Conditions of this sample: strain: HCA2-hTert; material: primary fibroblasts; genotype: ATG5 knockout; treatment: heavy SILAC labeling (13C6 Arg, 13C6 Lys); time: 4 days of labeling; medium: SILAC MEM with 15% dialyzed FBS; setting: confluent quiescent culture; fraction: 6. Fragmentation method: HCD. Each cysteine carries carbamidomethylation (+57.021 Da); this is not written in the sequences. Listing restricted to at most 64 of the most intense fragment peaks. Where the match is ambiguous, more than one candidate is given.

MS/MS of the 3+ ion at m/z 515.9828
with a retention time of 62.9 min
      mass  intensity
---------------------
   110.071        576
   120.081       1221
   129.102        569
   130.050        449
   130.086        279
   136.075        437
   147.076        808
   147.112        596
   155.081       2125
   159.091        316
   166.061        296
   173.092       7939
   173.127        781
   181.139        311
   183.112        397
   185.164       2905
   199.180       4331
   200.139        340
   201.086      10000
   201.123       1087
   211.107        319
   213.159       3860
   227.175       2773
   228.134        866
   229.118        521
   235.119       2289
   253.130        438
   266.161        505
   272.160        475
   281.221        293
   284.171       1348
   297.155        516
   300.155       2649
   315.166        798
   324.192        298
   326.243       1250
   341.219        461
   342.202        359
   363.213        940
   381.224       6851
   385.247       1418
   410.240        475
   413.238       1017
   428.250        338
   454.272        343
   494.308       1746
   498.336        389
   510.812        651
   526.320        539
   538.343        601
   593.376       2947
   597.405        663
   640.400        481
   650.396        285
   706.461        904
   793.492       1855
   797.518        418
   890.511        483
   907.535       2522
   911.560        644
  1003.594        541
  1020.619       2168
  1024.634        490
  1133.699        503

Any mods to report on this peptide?
None.

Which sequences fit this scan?
1. AEVLILNSIVLPHK, 99%

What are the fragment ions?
{"110.071": "imm. H", "129.102": "y(1)-18", "130.086": "y(1)-17", "147.112": "y(1)", "173.092": "a(2)", "173.127": "internal SI-28", "183.112": "internal SI-18", "185.164": "internal VL-28", "199.180": "internal LI-28", "200.139": "internal LN-28", "201.086": "b(2)", "201.123": "internal SI", "211.107": "internal EV-18", "213.159": "internal VL", "227.175": "internal LI", "228.134": "internal LN", "229.118": "internal EV", "235.119": "internal PH", "266.161": "y(2)-18", "272.160": "a(3)", "284.171": "y(2)", "297.155": "internal LNS-18", "300.155": "b(3)", "315.166": "internal LNS", "324.192": "internal EVL-18", "326.243": "internal VLI", "341.219": "internal ILN", "342.202": "internal EVL", "363.213": "y(3)-18", "381.224": "y(3)", "413.238": "b(4)", "428.250": "internal ILNS", "454.272": "y(8)^2", "494.308": "y(4)", "510.812": "y(9)^2", "526.320": "b(5)", "593.376": "y(5)", "706.461": "y(6)", "793.492": "y(7)", "890.511": "y(8)-17", "907.535": "y(8)", "1003.594": "y(9)-17", "1020.619": "y(9)", "1133.699": "y(10)"}

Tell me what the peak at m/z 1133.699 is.
It is y(10) at m/z 1133.699: the last 10 residues (ILNSIVLPHK), charge 1+.

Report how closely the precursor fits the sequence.
Computed m/z 515.9836, giving -1.6 ppm error.

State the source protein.
Mannose-1-phosphate guanylyltransferase regulatory subunit alpha (GMPPA, Q96IJ6), residues 395 to 408.

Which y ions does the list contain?
y1, y2, y3, y4, y5, y6, y7, y8, y9 and y10.